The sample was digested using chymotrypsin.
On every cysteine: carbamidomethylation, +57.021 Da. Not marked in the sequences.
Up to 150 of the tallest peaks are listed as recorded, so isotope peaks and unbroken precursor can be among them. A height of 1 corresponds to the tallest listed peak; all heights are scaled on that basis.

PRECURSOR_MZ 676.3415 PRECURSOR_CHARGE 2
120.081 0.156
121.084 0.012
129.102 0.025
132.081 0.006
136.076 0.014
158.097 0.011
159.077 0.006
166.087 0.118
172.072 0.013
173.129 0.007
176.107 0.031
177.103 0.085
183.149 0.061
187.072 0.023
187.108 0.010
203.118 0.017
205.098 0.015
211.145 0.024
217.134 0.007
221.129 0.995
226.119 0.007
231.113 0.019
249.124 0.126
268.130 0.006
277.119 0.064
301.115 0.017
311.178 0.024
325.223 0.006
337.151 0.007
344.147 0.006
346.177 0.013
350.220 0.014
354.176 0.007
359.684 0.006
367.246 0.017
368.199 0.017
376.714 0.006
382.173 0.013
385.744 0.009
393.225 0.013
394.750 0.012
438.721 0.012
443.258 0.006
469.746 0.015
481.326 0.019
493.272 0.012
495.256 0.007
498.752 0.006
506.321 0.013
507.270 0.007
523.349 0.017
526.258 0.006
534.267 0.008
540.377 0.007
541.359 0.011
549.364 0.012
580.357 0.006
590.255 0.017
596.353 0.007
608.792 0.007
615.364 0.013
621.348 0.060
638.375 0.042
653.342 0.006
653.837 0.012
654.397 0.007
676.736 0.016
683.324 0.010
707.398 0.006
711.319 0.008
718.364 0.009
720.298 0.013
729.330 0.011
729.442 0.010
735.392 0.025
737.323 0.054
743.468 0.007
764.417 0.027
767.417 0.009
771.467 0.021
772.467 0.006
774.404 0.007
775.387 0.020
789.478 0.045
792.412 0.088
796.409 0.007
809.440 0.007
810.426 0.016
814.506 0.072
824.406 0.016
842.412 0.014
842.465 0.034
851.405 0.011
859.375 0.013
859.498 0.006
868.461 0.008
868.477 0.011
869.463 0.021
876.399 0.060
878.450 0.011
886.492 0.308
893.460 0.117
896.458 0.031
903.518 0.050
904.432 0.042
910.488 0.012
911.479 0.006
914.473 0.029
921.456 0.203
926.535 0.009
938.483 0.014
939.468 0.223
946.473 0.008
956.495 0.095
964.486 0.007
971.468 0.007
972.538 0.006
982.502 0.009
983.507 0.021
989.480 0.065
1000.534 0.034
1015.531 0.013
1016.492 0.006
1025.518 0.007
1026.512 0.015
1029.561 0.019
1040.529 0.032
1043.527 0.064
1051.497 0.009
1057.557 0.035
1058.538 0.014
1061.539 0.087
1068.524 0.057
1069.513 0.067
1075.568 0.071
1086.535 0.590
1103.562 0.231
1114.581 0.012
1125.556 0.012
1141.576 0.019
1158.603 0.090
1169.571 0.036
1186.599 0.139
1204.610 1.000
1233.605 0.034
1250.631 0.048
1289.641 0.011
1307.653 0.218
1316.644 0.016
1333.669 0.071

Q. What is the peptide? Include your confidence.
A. TFPIRRDNGEF
Probability correct: 99%

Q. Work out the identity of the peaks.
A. 120.081 = F immonium, 121.084 = F immonium M+1, 159.077 = int. GE-CO, 166.087 = y1, 172.072 = int. NG, 183.149 = int. PI-CO, 187.072 = int. GE, 211.145 = int. PI, 221.129 = a2, 231.113 = b2-H2O, 249.124 = b2, 277.119 = y2-H2O, 301.115 = int. NGE, 346.177 = b3, 367.246 = int. PIR, 523.349 = int. PIRR, 615.364 = b5, 638.375 = int. PIRRD, 720.298 = y6-NH3, 737.323 = y6, 743.468 = a6, 771.467 = b6, 772.467 = b6 M+1, 868.477 = b7-H2O, 869.463 = b7-NH3, 876.399 = y7-NH3, 886.492 = b7, 972.538 = a8, 983.507 = b8-NH3, 989.480 = y8-NH3, 1000.534 = b8, 1029.561 = a9, 1040.529 = b9-NH3, 1057.557 = b9, 1086.535 = y9-NH3, 1103.562 = y9, 1158.603 = a10, 1169.571 = b10-NH3, 1186.599 = b10, 1233.605 = y10-NH3, 1250.631 = y10

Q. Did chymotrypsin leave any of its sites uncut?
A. None were missed.

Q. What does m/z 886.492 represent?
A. The annotation at m/z 886.492 is b7, which stands for the first 7 residues (TFPIRRD), charge 1+.

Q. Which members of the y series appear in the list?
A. y1, y6, y9 and y10.

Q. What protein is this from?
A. Glutamate dehydrogenase (gdh-1, Q23621), residues 97 to 107.